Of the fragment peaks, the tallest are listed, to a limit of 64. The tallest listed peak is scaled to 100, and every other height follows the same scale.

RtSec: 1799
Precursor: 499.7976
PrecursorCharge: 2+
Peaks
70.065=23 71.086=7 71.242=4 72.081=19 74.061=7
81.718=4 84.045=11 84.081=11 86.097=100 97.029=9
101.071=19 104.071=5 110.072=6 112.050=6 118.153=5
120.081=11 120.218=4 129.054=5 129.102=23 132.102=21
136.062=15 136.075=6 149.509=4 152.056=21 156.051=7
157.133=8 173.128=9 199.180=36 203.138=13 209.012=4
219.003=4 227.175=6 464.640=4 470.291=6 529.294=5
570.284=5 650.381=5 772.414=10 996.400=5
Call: LLKDPTQAL
Posterior probability: 98%
PTMs: none
Molecular formula: C45H79N11O14
Intensity explained: 58%
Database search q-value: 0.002
From protein: WD repeat and FYVE domain-containing protein 3 (WDFY3, Q8IZQ1)
Protein's organism: Homo sapiens
Measured neutral mass: 997.581 Da
Peak assignments:
  132.10 y1
  203.14 y2
  529.29 y5
  772.41 y7
  227.18 b2
  470.29 b4
  650.38 b6-H2O
  199.18 a2
  70.07 Imm-P
  74.06 Imm-T
  84.05 Imm-Q-NH3
  84.08 Imm-K-NH3
  86.10 Imm-L/I
  101.07 Imm-Q

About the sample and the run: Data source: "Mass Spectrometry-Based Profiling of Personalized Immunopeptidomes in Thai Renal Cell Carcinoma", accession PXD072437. Sample origin: Homo sapiens. Sample details: material: kidney tumour tissue; clinical group: renal cell carcinoma; extract: HLA class I immunopeptides (W6/32 immunoprecipitation); fraction: 2. Peptides analyzed as is, no protease digest. For these measurements the instrument was Q Exactive HF.